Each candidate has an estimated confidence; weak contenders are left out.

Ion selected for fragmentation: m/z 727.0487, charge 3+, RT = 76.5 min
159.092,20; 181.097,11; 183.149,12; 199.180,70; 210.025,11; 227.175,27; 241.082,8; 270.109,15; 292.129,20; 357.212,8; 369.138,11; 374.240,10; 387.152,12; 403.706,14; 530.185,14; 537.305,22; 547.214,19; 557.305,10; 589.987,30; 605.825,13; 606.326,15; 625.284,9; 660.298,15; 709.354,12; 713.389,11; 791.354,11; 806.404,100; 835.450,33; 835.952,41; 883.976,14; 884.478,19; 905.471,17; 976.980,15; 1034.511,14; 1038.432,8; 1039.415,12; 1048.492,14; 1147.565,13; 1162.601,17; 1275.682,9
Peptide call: LLYQEEQLKEVPGDYNIK, 99%
PTMs: none
Intensity explained: 56%
Bond coverage: 9 of 17
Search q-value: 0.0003
Organism: Salmo salar
Peak assignments: 199.180 (a2); 227.175 (b2); 270.109 (internal PGD); 292.129 (internal YQ); 357.212 (y3-NH3); 369.138 (internal QEE-H2O); 374.240 (y3); 387.152 (internal QEE); 403.706 (y7 2+); 537.305 (y4); 547.214 (internal PGDYN); 660.298 (internal PGDYNI); 709.354 (y6); 806.404 (y7); 905.471 (y8); 976.980 (y16 2+); 1034.511 (y9); 1162.601 (y10); 1275.682 (y11)

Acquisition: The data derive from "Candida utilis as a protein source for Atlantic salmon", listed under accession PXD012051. The material is from Salmo salar. Digestion was done with trypsin. The data come from Q Exactive.